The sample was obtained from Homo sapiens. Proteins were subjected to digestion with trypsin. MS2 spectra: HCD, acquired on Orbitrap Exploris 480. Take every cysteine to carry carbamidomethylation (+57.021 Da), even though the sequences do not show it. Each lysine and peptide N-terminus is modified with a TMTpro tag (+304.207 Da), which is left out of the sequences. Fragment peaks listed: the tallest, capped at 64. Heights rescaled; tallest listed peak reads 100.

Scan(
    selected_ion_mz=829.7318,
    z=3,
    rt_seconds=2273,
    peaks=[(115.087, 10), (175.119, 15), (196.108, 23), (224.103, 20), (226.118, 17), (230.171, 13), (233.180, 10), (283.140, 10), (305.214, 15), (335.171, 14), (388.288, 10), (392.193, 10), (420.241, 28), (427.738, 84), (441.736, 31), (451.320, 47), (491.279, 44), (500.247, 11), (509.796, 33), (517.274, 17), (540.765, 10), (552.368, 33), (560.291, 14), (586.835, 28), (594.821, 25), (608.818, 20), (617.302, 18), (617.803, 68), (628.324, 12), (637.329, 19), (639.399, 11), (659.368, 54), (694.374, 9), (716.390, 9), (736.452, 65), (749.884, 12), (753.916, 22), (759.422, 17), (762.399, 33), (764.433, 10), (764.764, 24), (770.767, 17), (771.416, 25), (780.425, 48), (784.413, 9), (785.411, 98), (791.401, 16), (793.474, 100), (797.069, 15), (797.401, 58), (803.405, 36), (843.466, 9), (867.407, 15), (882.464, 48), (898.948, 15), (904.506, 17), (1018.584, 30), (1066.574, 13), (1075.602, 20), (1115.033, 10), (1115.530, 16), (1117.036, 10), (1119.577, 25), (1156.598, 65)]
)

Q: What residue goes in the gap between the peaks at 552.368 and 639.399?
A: Peak-to-peak difference 87.031; matches serine (S), residue mass 87.032.

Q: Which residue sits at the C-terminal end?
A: Lysine, written K.

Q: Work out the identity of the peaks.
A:
ion	m/z
y1+	451.320
y2+	552.368
y3+	639.399
y4+	736.452
y5+	793.474
y7+	1018.584
y7++	509.796
y8+	1075.602
y9++	586.835
b1+	420.241
b2+	491.279
b4+	659.368
b5+	716.390
y6-NH3+	904.506
y13-H3PO4++	753.916
b6-H3PO4+	785.411
b7-H3PO4+	882.464
p-H3PO4+++	797.069
int(PQ)	226.118
int(GPQ)	283.140
cleaved tag	305.214

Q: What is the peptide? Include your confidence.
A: DAPAGS[Phospho]PPAS[Phospho]PGPQGPSTK
Confidence in the match: 0.99

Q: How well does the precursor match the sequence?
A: Theoretical m/z = 829.7320, thus error = -0.2 ppm.

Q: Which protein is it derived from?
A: Ral guanine nucleotide dissociation stimulator-like 3 (RGL3, Q3MIN7), residues 564 to 582.